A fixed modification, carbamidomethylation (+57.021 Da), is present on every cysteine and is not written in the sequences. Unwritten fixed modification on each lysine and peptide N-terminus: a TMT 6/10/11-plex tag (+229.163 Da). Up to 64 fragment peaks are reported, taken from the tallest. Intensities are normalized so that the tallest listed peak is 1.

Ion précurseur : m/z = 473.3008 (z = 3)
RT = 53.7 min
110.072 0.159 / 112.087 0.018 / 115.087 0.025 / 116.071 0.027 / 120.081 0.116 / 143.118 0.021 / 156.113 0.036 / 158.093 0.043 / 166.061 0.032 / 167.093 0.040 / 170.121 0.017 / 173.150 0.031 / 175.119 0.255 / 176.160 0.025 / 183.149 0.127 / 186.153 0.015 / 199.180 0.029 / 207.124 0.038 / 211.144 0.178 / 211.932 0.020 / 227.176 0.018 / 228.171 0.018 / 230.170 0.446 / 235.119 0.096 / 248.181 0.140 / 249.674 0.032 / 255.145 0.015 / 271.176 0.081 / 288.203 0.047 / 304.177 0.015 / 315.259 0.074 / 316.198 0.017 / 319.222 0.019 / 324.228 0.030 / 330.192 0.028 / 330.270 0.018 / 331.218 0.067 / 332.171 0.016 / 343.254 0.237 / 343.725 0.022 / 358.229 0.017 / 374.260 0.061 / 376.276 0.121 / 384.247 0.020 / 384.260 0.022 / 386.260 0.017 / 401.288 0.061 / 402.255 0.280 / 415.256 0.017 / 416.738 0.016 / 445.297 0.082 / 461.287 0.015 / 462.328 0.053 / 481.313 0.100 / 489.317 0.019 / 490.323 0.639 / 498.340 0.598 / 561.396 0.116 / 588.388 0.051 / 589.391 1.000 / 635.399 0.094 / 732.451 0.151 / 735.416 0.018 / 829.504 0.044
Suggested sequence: IFVPPHPLIR
Conf.: 99%
PTMs: only the fixed ones | Theoretical neutral mass: 1416.8808 Da | Error: -0.2 ppm | Share of listed intensity explained: 79%
Interpreted peaks: 175.12 is y1; 288.20 is y2; 401.29 is y3; 498.34 is y4; 249.67 is y4(2+); 635.40 is y5; 732.45 is y6; 829.50 is y7; 415.26 is y7(2+); 343.25 is b1; 490.32 is b2; 589.39 is b3; 158.09 is y1-17; 271.18 is y2-17; 384.26 is y3-17; 481.31 is y4-17; 315.26 is a1; 462.33 is a2; 561.40 is a3; 183.15 is int(PL-28); 199.18 is int(LI-28); 207.12 is int(PH-28); 211.14 is int(PL); 227.18 is int(LI); 235.12 is int(PH); 324.23 is int(PLI); 332.17 is int(PPH); 461.29 is int(HPLI); 110.07 is imm(H); 112.09 is imm(R-17); 120.08 is imm(F); 230.17 is tag ion

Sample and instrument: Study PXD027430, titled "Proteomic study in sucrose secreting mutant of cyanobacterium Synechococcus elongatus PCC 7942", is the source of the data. The material is from Synechococcus elongatus PCC 7942 = FACHB-805. Proteomic analysis of a Synechococcus elongatus PCC 7942 strain engineered for inducible sucrose secretion, to see how sucrose export changes the proteome. Samples were TMT-labelled and pooled, so the single run holds several conditions mixed together. Recorded for this sample: strain: PCC 7942. Proteins were subjected to digestion with trypsin. Instrument = Q Exactive HF.